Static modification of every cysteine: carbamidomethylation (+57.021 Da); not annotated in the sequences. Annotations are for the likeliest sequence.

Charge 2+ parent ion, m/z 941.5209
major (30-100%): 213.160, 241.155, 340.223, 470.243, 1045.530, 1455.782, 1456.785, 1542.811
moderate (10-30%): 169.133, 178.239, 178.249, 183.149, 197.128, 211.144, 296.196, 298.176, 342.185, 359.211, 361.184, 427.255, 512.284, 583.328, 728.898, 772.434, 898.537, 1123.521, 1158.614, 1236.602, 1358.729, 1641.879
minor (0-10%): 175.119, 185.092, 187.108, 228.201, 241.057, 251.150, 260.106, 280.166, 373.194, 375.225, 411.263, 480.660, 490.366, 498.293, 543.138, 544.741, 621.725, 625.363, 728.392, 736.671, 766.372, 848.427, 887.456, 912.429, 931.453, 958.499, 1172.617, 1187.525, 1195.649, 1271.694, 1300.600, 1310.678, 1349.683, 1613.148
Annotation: y3 = 375.225, y4 = 512.284, y5 = 625.363, y6 = 772.434, y7 = 887.456, y8 = 958.499, y9 = 1045.530, y10 = 1158.614, y11 = 1271.694, y12 = 1358.729, y13 = 1455.782, y13++ = 728.392, y14 = 1542.811, y15 = 1641.879, b2 = 241.155, b3 = 340.223, b4 = 427.255, a2 = 213.160, int. SP = 185.092, int. VS = 187.108, int. LH = 251.150, int. PSL-H2O = 280.166, int. PSL = 298.176, int. PSLLS = 498.293, y13 isotope = 1456.785
Likeliest peptide: [Delta:H(2)C(2)]-TLVSPSLLSADFLHLDK (more likely than not)

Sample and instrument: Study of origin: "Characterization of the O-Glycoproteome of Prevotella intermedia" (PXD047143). Taxonomy: Prevotella intermedia ATCC 25611 = DSM 20706. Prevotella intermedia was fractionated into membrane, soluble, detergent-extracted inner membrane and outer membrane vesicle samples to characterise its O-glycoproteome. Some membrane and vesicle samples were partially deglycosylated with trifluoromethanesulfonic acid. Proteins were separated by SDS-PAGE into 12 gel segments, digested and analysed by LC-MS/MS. Recorded for this sample: strain: ATCC 25611. Proteins were cut into peptides with trypsin. Fragmentation by HCD; spectra measured on Orbitrap Fusion Lumos.